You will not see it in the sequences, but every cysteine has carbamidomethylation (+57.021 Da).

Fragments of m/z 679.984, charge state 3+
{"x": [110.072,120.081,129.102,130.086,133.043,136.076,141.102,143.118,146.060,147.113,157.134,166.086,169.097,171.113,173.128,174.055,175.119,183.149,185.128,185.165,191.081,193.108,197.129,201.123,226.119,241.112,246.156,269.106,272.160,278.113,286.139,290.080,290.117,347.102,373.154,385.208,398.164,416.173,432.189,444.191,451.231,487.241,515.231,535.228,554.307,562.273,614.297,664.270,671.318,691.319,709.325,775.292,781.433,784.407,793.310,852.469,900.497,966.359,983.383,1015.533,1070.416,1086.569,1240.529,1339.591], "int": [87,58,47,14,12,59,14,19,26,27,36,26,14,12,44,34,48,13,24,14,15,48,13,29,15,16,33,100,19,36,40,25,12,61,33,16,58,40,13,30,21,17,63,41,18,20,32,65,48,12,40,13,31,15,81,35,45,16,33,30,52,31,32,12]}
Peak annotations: 793.31: y6, 664.27: y5, 1070.42: y8, 175.12: y1, 535.23: y4, 157.13: a2, 983.38: y7, 246.16: y2, 373.15: internal PGAM[+15.9949], 1240.53: y10, 444.19: internal PGAM[+15.9949]A, 185.13: b2, 966.36: y7-NH3, 226.12: internal APG, 775.29: y6-H2O, 133.04: immonium C(cam), 290.12: internal AM[+15.9949]A, 1339.59: y11
Possible sequences:
#1 LAPGAM[+15.9949]AAVGLSW[+3.9949]EECEAR (prob. 55%)
#2 LAP[+15.9949]GAMAAVGLSW[+3.9949]EECEAR (prob. 35%)
Positional isomers that this scan does not fully resolve.
Observed mass: 2036.930 Da

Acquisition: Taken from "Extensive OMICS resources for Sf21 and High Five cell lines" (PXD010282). The study covers Spodoptera frugiperda and Trichoplusia ni. Conditions of this sample: strain: Sf21; material: cells; extract: tryptic peptides, high pH reversed-phase prefractionated; method: MaxQuant Andromeda peak list, HCD FTMS. Enzyme used for proteolysis: trypsin. Fragment peaks have been charge-reduced to 1+ wherever their charge could be determined.